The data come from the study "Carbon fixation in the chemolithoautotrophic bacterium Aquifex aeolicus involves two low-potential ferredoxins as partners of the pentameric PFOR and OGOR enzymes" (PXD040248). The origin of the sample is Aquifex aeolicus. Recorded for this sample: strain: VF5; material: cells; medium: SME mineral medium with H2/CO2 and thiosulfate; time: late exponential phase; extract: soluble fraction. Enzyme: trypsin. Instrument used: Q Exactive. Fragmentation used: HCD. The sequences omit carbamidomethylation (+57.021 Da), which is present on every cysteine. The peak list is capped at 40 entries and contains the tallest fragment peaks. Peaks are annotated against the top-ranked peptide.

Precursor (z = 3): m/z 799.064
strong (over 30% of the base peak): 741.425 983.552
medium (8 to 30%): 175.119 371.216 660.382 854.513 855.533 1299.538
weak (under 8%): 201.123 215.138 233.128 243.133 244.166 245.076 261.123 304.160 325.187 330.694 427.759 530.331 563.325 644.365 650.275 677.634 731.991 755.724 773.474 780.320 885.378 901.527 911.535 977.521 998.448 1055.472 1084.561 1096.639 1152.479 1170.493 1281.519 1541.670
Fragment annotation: 175.119: y1 | 304.160: y2 | 530.331: y4 | 644.365: y5 | 741.425: y6 | 371.216: y6^2+ | 854.513: y7 | 427.759: y7^2+ | 983.552: y8 | 1096.639: y9 | 245.076: b2 | 998.448: b8 | 1055.472: b9 | 1170.493: b10 | 1299.538: b11 | 650.275: b11^2+ | 1541.670: b13 | 780.320: b6-18 | 1152.479: b10-18 | 1281.519: b11-18 | 201.123: internal-SL | 215.138: internal-EI-28 | 243.133: internal-EI | 325.187: internal-IPN
ID: EDYDKFSLGDEIEIPNLIER (prob. 99%)
Modified residues: none | Elemental formula: C106H163N25O38 | Intensity explained: 74% | Backbone bonds with an ion: 12 of 19 | Protein's organism: Aquifex aeolicus | Order not fixed by the main ion series: E1-D2, Y3-L8